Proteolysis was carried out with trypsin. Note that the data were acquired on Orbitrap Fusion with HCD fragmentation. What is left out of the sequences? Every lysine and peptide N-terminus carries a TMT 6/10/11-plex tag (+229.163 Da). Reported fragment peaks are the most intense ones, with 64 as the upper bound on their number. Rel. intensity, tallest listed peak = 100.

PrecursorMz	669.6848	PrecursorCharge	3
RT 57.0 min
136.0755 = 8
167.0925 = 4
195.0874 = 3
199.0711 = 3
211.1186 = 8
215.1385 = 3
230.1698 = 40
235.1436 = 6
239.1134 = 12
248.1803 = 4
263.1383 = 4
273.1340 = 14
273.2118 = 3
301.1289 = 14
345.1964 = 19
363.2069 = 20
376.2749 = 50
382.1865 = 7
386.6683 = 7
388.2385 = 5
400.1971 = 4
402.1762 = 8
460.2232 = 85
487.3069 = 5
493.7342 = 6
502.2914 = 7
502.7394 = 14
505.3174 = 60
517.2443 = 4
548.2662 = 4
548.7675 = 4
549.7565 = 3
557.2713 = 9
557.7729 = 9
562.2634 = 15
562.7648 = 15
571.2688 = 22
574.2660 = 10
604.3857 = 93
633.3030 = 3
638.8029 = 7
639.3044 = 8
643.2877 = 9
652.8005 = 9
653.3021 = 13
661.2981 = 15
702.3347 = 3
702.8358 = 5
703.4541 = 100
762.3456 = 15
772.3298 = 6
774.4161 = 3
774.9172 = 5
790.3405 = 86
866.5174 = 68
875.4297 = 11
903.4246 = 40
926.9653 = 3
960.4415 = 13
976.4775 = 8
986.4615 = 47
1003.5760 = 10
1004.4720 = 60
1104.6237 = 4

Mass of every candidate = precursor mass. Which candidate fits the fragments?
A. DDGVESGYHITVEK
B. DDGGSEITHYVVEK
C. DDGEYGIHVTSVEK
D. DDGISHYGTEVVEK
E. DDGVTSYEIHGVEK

Answer: B
How many b and y ions does each candidate match? 8 for A, 20 for B, 8 for C, 10 for D and 8 for E.

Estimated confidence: 0.99
Annotation: 376.2749 y(1) | 505.3174 y(2) | 604.3857 y(3) | 703.4541 y(4) | 866.5174 y(5) | 1003.5760 y(6) | 502.2914 y(6)++ | 1104.6237 y(7) | 774.4161 y(12)++ | 345.1964 b(1) | 460.2232 b(2) | 517.2443 b(3) | 574.2660 b(4) | 661.2981 b(5) | 790.3405 b(6) | 903.4246 b(7) | 1004.4720 b(8) | 571.2688 b(9)++ | 652.8005 b(10)++ | 702.3347 b(11)++ | 487.3069 y(2)-H2O | 643.2877 b(5)-H2O | 772.3298 b(6)-H2O | 986.4615 b(8)-H2O | 562.2634 b(9)-H2O++ | 633.3030 a(5) | 762.3456 a(6) | 875.4297 a(7) | 976.4775 a(8) | 211.1186 int. TH-CO | 215.1385 int. IT | 235.1436 int. YV-CO | 239.1134 int. TH | 263.1383 int. YV | 273.1340 int. HY-CO | 301.1289 int. HY | 400.1971 int. HYV | 402.1762 int. THY | 136.0755 imm Y | 230.1698 intact tag | 562.7648 b(9)-H2O++ iso1 | 653.3021 b(10)++ iso1 | 702.8358 b(11)++ iso1 | 774.9172 y(12)++ iso1